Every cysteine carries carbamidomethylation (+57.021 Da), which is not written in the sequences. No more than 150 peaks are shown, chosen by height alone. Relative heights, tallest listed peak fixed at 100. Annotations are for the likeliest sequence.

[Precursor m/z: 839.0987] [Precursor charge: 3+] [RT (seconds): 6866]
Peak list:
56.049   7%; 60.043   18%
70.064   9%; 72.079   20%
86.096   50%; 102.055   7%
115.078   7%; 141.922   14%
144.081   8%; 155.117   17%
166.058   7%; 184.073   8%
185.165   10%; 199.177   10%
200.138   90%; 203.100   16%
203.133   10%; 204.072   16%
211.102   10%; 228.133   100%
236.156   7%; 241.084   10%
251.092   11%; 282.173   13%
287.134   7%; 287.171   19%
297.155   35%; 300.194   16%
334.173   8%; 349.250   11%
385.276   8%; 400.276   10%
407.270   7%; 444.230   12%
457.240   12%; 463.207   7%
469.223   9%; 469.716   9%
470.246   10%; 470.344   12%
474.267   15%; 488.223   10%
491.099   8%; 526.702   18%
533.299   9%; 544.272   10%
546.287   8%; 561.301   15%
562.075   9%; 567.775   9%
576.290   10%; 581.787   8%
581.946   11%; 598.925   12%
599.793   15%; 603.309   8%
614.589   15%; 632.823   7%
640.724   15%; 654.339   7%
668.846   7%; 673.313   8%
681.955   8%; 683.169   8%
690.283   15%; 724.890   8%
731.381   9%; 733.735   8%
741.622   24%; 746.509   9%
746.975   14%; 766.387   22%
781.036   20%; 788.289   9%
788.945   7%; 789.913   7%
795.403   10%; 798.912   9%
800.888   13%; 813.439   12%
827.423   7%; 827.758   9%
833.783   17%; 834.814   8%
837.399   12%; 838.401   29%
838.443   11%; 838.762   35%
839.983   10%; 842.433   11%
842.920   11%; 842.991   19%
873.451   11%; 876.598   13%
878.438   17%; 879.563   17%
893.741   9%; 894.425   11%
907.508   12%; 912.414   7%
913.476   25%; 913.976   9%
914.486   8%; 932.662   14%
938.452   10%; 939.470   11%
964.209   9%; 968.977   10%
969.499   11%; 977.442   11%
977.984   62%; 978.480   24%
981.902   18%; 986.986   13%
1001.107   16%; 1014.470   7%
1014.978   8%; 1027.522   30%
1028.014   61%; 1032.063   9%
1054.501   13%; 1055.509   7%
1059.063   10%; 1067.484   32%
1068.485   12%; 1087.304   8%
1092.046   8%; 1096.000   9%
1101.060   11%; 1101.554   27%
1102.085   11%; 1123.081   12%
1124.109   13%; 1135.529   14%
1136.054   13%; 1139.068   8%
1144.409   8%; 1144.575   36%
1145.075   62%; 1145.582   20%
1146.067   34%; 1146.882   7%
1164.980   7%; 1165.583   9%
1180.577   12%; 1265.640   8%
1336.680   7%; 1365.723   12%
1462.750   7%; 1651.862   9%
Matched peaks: -
Top candidate: unknown

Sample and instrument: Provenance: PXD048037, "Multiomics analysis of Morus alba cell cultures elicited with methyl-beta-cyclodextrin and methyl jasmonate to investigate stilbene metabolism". Sample source (organism): Morus alba. Recorded for this sample: material: suspension culture cells; extract: total protein, phenol extraction, tryptic digest; time: 24 h. Digest: trypsin. Which instrument and fragmentation? 6550 iFunnel Q-TOF LC/MS and CID.